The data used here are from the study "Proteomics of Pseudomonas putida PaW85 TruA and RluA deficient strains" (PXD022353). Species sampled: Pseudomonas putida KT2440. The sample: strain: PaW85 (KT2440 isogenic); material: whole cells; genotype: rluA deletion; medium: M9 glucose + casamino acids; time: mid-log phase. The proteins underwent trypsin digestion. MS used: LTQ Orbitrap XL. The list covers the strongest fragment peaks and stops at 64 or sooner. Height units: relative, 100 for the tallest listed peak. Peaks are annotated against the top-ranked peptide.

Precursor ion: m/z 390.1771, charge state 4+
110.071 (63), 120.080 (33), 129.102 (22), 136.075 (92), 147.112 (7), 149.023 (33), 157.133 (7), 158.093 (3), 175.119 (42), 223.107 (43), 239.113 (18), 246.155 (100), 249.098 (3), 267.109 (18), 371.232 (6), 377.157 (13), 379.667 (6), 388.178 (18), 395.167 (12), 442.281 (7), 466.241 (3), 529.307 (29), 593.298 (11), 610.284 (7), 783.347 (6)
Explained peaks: 175.119 y1 +R; 246.155 y2 +A; 466.241 y4 +GY; 783.347 y7 +MAD; 267.109 b2 +HE; 395.167 b3 +Q; 388.178 b7(2+); 158.093 y1-NH3; 249.098 b2-H2O; 377.157 b3-H2O; 379.667 b7-NH3(2+); 239.113 a2; 110.071 Imm-H; 136.075 Imm-Y
Rank 1: HEQAATHMADGYAR
Match probability: 90%
Formula: C64H96N22O22S
Mass error: +0.2 ppm
Bonds covered: 6 of 13
Organism: Pseudomonas putida
Neutral mass: 1556.679 Da
Residues the ladder does not order: H1-E2, A4-H7, M8-D10, G11-Y12